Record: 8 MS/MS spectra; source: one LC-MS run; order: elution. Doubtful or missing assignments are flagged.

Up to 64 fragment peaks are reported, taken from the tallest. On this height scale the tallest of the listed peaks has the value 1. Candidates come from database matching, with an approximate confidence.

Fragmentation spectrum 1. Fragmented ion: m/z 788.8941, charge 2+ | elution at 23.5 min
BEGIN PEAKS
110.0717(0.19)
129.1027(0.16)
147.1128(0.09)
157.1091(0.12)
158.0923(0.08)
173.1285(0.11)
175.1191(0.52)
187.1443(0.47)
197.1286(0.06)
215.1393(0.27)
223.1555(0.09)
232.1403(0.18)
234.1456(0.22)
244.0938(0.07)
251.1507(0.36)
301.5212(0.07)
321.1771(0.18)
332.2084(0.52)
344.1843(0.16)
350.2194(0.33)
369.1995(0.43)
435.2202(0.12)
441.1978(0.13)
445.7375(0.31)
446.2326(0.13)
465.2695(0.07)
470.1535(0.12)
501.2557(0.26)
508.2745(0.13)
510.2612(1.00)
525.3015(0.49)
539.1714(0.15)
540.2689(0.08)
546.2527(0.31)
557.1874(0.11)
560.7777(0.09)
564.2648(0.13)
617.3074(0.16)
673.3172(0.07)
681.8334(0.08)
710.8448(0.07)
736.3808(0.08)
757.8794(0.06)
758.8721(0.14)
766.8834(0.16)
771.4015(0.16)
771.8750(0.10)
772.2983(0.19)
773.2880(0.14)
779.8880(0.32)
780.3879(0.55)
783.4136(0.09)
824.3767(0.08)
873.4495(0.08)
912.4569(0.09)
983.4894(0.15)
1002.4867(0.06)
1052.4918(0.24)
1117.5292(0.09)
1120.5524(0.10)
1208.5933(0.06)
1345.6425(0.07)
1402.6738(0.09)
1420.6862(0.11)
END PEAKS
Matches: no peptide assigned

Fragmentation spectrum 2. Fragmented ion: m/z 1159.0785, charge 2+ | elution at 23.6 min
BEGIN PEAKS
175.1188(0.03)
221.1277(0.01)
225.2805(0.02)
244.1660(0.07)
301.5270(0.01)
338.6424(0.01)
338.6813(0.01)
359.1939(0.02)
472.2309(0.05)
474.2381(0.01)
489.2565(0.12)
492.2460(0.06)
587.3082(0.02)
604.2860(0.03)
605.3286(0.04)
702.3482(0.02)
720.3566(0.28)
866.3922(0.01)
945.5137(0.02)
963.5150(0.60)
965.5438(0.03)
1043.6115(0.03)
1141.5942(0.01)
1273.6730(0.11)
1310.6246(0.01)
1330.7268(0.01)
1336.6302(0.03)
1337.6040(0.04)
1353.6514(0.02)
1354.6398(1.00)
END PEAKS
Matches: none found

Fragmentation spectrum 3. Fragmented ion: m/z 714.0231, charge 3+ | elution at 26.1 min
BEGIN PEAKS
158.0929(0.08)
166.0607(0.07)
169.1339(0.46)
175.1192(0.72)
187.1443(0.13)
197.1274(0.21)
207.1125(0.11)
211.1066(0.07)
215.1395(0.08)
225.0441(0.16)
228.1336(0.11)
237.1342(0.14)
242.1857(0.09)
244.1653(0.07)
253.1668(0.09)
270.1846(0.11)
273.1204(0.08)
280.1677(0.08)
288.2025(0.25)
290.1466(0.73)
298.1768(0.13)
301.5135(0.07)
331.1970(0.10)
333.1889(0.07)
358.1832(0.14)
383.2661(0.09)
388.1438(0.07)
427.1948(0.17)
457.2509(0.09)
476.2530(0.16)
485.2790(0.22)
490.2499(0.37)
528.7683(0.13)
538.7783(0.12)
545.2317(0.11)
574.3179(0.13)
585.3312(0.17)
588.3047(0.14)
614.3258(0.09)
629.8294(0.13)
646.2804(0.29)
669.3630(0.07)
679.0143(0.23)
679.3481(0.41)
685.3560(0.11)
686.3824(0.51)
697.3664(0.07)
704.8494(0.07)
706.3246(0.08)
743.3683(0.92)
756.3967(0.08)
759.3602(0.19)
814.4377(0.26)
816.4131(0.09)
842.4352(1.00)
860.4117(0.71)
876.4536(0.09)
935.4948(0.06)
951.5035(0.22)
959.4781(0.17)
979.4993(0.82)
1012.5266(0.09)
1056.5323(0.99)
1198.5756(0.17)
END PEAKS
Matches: none found

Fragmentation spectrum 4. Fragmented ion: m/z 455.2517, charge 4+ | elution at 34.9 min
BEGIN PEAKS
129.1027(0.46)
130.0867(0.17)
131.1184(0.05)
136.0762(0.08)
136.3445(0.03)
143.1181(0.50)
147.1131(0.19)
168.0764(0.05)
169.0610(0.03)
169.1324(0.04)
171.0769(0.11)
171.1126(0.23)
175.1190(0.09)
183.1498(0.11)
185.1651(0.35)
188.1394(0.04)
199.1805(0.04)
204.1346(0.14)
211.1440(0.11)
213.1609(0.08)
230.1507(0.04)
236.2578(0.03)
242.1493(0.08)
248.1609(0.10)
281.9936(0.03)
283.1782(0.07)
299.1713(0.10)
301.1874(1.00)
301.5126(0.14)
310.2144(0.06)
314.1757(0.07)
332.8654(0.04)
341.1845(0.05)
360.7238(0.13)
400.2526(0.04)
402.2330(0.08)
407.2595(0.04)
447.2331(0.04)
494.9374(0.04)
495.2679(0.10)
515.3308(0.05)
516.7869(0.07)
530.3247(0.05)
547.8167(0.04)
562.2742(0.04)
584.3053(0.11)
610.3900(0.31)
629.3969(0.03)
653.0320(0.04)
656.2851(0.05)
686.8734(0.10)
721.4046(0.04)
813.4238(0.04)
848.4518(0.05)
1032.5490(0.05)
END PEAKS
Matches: none found

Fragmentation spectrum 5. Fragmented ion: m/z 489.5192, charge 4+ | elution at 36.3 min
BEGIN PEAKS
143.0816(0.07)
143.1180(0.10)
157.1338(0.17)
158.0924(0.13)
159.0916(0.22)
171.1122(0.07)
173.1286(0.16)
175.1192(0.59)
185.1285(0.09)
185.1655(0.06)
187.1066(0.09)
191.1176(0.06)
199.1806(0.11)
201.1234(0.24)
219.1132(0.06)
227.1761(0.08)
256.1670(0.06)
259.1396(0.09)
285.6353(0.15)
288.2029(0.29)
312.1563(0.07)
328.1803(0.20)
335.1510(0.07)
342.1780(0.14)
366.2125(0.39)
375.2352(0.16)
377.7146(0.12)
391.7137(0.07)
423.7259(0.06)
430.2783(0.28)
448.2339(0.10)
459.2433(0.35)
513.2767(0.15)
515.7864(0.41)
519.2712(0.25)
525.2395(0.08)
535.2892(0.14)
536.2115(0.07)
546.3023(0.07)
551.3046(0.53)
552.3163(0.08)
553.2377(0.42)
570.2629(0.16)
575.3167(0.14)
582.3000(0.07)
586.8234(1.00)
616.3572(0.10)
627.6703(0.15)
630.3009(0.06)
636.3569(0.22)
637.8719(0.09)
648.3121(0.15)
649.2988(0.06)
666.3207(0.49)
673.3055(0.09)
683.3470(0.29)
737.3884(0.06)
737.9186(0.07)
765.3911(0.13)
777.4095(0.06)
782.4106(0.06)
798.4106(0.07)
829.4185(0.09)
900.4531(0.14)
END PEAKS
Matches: unidentified

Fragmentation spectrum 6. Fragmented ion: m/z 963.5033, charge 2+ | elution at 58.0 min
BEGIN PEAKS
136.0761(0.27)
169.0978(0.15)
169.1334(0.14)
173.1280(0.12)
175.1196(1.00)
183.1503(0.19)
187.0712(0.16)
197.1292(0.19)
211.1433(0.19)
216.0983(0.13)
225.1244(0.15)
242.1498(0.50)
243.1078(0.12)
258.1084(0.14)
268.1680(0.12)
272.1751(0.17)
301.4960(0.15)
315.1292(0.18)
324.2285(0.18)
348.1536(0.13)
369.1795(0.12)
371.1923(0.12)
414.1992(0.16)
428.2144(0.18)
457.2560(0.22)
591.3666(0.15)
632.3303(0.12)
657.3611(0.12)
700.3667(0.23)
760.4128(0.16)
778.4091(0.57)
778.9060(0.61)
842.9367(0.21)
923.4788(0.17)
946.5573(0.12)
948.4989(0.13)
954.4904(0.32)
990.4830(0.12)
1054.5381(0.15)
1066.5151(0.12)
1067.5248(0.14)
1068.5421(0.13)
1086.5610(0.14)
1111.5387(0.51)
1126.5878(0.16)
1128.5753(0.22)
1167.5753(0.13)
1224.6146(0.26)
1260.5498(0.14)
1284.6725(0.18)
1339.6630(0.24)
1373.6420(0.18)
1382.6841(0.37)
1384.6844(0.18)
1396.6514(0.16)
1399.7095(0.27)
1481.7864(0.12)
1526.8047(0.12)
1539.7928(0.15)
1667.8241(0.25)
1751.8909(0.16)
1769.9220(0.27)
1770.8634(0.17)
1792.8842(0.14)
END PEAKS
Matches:
1. IQEGVSALGMYGEIFRR (90%)
Identified fragments: 136.0761 = immonium Y, 175.1196 = y(1), 187.0712 = int EG, 225.1244 = b(2)-NH3, 242.1498 = b(2), 258.1084 = int QE, 315.1292 = int QEG, 371.1923 = b(3), 414.1992 = int QEGV, 428.2144 = b(4), 591.3666 = y(4), 700.3667 = y(12)++, 760.4128 = y(6)-NH3, 778.4091 = y(14)++, 778.9060 = y(14)++ isotope, 842.9367 = y(15)++, 923.4788 = y(7)-NH3, 954.4904 = p-H2O++, 1111.5387 = y(9)-NH3, 1128.5753 = y(9), 1224.6146 = y(10)-NH3, 1382.6841 = y(12)-NH3, 1399.7095 = y(12), 1481.7864 = y(13)-NH3, 1667.8241 = y(15)-NH3, 1751.8909 = b(16)

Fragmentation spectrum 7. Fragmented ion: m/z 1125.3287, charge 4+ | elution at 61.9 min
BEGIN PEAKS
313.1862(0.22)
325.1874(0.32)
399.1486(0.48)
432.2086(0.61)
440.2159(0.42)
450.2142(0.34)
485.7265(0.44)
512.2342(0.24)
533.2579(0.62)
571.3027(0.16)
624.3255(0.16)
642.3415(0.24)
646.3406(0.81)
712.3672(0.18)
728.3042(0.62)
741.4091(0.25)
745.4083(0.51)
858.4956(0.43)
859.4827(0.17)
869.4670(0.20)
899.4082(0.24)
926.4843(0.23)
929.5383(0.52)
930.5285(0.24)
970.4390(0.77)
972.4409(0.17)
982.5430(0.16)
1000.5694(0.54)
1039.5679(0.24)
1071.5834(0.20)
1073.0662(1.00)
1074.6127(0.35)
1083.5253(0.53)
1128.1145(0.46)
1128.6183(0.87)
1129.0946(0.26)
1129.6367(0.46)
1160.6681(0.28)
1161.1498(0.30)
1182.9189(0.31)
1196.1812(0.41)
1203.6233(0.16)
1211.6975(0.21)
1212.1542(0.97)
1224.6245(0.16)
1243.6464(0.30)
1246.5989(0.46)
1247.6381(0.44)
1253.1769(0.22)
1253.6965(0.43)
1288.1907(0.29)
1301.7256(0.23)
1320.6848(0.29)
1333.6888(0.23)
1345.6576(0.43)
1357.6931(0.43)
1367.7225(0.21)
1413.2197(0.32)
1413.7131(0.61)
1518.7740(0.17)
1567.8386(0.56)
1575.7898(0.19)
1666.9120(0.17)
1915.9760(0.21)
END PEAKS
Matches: not identified

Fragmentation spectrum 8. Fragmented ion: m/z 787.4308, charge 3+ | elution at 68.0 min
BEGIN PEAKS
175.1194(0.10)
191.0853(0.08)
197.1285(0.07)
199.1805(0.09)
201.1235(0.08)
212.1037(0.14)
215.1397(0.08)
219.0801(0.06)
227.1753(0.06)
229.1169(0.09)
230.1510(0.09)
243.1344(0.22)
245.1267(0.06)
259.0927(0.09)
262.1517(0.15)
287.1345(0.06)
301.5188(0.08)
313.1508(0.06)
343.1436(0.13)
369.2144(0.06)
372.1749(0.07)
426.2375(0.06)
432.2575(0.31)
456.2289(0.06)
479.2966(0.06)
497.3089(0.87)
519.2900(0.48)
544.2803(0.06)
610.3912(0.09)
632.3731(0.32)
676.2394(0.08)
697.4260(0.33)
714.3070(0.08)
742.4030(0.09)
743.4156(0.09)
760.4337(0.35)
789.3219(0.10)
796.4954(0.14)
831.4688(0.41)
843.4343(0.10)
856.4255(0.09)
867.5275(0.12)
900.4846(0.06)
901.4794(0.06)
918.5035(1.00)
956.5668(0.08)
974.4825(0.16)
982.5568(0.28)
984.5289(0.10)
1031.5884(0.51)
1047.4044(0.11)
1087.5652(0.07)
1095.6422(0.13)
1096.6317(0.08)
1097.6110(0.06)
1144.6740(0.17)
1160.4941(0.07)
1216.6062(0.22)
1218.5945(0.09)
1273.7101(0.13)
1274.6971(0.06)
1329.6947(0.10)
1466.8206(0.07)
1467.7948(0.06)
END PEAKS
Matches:
1. MTKPSGALGMLEIISAQLSGLSR (95%)
Identified fragments: 175.1194 = y(1), 199.1805 = int II-CO, 201.1235 = int IS, 215.1397 = int LE-CO, 227.1753 = int II, 230.1510 = int TK, 243.1344 = int LE, 245.1267 = y(2)-NH3, 262.1517 = y(2), 287.1345 = int SAQ, 313.1508 = int PSGA, 426.2375 = int PSGAL, 432.2575 = y(4), 519.2900 = y(5), 632.3731 = y(6), 760.4337 = y(7), 831.4688 = y(8), 843.4343 = b(9), 900.4846 = y(9)-H2O, 901.4794 = y(9)-NH3, 918.5035 = y(9), 974.4825 = b(10), 984.5289 = b(20)-H2O++, 1031.5884 = y(10), 1087.5652 = b(11), 1144.6740 = y(11), 1216.6062 = b(12), 1273.7101 = y(12), 1329.6947 = b(13)

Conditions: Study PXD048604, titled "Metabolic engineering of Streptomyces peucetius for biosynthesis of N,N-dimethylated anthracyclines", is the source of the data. Sample source (organism): Streptomyces peucetius subsp. caesius. For digestion, trypsin was used. Instrument and fragmentation method: Q Exactive HF, HCD.